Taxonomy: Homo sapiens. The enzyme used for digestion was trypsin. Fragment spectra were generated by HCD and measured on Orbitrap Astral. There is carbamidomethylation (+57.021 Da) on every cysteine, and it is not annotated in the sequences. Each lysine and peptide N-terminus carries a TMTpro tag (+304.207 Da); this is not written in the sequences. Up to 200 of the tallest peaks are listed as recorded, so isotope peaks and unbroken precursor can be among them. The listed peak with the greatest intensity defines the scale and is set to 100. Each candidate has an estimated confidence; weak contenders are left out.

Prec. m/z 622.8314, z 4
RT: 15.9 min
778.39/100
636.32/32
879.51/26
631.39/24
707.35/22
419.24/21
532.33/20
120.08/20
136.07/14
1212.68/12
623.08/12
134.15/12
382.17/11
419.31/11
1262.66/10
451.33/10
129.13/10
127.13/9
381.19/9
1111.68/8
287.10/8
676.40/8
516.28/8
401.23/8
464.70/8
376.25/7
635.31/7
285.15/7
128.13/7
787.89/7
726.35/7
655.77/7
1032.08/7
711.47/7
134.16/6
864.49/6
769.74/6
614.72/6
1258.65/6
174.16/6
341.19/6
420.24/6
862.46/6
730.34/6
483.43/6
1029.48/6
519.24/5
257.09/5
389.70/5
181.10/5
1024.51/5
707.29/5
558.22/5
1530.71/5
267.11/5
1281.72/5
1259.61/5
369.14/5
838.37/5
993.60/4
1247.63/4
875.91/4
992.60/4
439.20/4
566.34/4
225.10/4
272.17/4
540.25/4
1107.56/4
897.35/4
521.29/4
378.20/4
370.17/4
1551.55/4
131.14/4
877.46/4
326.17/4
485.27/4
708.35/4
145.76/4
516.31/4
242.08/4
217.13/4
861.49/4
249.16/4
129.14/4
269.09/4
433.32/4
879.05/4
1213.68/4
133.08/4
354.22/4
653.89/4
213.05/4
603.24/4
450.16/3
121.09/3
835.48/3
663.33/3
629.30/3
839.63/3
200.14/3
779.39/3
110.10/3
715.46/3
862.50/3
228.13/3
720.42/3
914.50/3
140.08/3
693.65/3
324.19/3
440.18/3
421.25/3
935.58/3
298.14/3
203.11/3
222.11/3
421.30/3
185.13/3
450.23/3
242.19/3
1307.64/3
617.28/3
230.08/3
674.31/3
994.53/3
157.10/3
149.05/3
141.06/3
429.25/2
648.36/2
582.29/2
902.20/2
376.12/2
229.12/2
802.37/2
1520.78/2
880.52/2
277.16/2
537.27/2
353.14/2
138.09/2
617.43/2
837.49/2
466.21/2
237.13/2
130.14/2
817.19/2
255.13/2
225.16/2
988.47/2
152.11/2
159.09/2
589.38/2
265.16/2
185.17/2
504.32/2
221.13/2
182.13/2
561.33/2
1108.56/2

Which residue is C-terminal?
Arginine, R.

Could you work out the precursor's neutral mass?
It is 2487.296 Da, since (m/z − 1.00728) × 4 gives that value.

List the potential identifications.
1. DTDAAVGDNIGYITFVLFPR, confident

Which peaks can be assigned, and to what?
778.39	b5
636.32	b3
879.51	y7
631.39	y5
707.35	b4
419.24	y3
532.33	y4
120.08	imm(F)
136.07	imm(Y)
1212.68	y10
134.15	tag reporter
129.13	tag reporter
127.13	tag reporter
287.10	int. GDN
401.23	y3-H2O
285.15	int. NIG
128.13	tag reporter
134.16	tag reporter
420.24	y3 iso1
1259.61	b10-NH3
993.60	y8 iso1
992.60	y8
272.17	y2
521.29	b2
378.20	int. YIT
131.14	tag reporter
877.46	b6
708.35	b4 iso1
861.49	y7-H2O
129.14	tag reporter
1213.68	y10 iso1
200.14	int. NI-CO
779.39	b5 iso1
862.50	y7-H2O iso1
228.13	int. NI
421.25	y3 iso2
230.08	int. DN
157.10	int. VG
130.14	tag reporter

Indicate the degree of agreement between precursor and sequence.
The expected m/z is 622.8315, making the error -0.2 ppm.

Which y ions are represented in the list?
y2, y3, y4, y5, y7, y8 and y10.